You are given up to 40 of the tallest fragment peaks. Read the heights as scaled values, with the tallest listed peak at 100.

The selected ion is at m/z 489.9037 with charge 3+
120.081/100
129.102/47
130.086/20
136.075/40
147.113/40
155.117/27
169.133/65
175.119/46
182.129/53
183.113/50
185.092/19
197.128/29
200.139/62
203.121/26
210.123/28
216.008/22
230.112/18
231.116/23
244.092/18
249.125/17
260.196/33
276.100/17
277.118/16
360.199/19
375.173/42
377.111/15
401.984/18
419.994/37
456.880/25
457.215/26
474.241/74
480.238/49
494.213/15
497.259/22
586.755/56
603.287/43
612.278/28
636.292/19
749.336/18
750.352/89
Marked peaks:
y1 +R	175.119
y3 +QG	360.199
y4 +H	497.259
y8(2+)	494.213
y10(2+) +GQ	586.755
y11(2+) +V	636.292
y12(3+) +P	456.880
b2 +VP	197.128
y4-NH3	480.238
a2	169.133
y12(3+) isotope	457.215
Best match: VPVGQC[+57.0215]GC[+57.0215]LHQGR, probability 99%
Mods: carbamidomethylation on C6 and carbamidomethylation on C8
Monoisotopic mass: 1466.6871 Da
Precursor mass error: +1.5 ppm
Share of listed intensity explained: 26%
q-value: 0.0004
Organism: Mus musculus
Neutral mass: 1466.689 Da
Cleavage: one end was not made by the enzyme

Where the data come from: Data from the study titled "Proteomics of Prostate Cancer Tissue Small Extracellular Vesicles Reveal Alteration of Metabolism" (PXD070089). The sample was taken from Mus musculus. Sample details: material: prostate tissue small extracellular vesicles; extract: ultracentrifugation with iodixanol density cushion. The protease here was trypsin. The peptide ions were fragmented by HCD; the mass spectrometer was Q Exactive HF.